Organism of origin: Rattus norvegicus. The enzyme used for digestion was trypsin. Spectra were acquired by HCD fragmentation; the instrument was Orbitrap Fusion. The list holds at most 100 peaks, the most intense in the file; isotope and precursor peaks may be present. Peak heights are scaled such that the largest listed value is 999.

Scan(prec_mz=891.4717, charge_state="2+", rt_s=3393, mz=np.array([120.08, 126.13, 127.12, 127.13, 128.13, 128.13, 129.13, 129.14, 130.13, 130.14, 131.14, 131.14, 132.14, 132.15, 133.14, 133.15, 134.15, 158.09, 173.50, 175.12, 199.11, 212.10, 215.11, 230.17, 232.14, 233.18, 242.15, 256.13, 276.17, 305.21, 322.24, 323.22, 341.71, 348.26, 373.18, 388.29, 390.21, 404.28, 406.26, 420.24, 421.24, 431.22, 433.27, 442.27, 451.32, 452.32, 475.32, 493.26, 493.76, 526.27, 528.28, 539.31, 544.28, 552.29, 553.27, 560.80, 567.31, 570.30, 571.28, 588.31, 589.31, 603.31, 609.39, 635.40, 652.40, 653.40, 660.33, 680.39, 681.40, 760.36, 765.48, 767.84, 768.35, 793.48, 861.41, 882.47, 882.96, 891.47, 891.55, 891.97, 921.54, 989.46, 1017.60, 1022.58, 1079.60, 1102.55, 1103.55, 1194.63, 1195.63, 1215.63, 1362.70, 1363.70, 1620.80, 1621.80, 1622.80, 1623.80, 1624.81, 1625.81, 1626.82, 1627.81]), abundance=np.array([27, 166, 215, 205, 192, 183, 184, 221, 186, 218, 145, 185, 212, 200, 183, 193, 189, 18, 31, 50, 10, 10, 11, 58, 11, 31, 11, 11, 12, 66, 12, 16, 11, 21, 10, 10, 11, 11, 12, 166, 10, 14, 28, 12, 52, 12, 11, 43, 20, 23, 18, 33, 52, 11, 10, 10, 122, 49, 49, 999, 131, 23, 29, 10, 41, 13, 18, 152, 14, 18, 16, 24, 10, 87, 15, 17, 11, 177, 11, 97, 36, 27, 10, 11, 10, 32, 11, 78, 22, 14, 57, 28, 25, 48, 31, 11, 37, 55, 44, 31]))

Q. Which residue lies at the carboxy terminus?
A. That is arginine (R).

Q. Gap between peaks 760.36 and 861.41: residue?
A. Here the gap is 101.05, a match for threonine (T) with its residue mass of 101.05.

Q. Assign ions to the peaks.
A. 175.12 -> y1 +R, 232.14 -> y2 +G, 390.21 -> y4 +GT, 588.31 -> y6 +PT, 760.36 -> y8 +GD, 861.41 -> y9 +T, 989.46 -> y10 +Q, 1102.55 -> y11 +I, 1215.63 -> y12 +I, 1362.70 -> y13 +F, 420.24 -> b1 +(tmtpro)-D, 567.31 -> b2 +F, 680.39 -> b3 +I, 793.48 -> b4 +I, 921.54 -> b5 +Q, 1022.58 -> b6 +T, 1079.60 -> b7 +G, 1194.63 -> b8 +D, 158.09 -> y1-17, 215.11 -> y2-17, 373.18 -> y4-17, 570.30 -> y6-18, 571.28 -> y6-17, 539.31 -> a2, 652.40 -> a3, 765.48 -> a4, 882.47 -> p-18^2, 891.47 -> p^2, 199.11 -> internal-PT, 242.15 -> internal-IQ, 256.13 -> internal-PTG, 120.08 -> imm F, 305.21 -> tag ion, 126.13 -> reporter ion, 127.12 -> reporter ion, 127.13 -> reporter ion, 128.13 -> reporter ion, 128.13 -> reporter ion, 129.13 -> reporter ion, 129.14 -> reporter ion, 130.13 -> reporter ion, 130.14 -> reporter ion, 131.14 -> reporter ion, 131.14 -> reporter ion, 132.14 -> reporter ion, 132.15 -> reporter ion, 133.14 -> reporter ion, 133.15 -> reporter ion, 134.15 -> reporter ion, 421.24 -> b1 M+1, 589.31 -> y6 M+1, 653.40 -> a3 M+1, 681.40 -> b3 M+1, 882.96 -> p-18^2 M+1, 891.97 -> p^2 M+1, 1103.55 -> y11 M+1, 1195.63 -> b8 M+1, 1363.70 -> y13 M+1

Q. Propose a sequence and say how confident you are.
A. {"(tmtpro)-DFIIQTGDPTGTGR": "near certain"}

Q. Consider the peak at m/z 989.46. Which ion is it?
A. m/z 989.46, ion y10, the last 10 residues (QTGDPTGTGR), charge 1+.